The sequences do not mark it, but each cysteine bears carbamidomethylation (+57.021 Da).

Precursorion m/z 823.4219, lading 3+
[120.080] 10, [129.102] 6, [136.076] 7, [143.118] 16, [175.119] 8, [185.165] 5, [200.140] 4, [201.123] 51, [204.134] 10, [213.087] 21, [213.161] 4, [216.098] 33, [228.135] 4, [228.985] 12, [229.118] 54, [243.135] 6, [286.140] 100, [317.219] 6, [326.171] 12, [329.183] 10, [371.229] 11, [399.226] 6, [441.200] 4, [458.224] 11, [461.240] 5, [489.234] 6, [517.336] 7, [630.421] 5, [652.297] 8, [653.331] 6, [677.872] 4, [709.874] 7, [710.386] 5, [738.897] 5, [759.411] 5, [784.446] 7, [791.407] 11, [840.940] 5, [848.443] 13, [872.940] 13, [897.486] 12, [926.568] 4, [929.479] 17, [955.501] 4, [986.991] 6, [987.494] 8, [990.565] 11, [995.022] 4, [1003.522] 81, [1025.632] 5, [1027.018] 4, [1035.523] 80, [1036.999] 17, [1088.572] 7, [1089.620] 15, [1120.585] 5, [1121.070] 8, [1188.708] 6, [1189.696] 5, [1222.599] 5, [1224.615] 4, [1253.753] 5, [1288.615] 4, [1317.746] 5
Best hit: DLGIPDIYYITGLADALGEM[Oxidation]RR, probability 99%
Modifications: oxidation on M20 | Calculated monoisotopic mass: 2467.2417 Da | Error: +0.9 ppm | Cleavages seen: 11 of 21 | Measured neutral mass: 2467.244 Da
Fragment annotation:
immonium Y	136.076
y1	175.119
a2	201.123
internal-PD	213.087
b2	229.118
b3	286.140
internal-IPD	326.171
a4	371.229
b4	399.226
internal-PDIY	489.234
internal-PDIYY	652.297
y12++	653.331
y13-CH4SO++	677.872
y13++	709.874
y14-CH4SO++	759.411
y7-CH4SO	784.446
y14++	791.407
y15-CH4SO++	840.940
y7	848.443
y15++	872.940
y16-CH4SO++	897.486
y16++	929.479
y17++	986.991
y17++ isotope	987.494
y18-CH4SO++	1003.522
y18-NH3++	1027.018
y18++	1035.523
y20-CH4SO++	1088.572
y20++	1120.585

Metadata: The sample: organism: Metallosphaera javensis and Candidatus Micrarchaeota ARM-1; material: whole cells; treatment: co-culture with symbiont ARM-1. Digestion: trypsin. Fragmentation was carried out by HCD, with Orbitrap Exploris 480 as the instrument.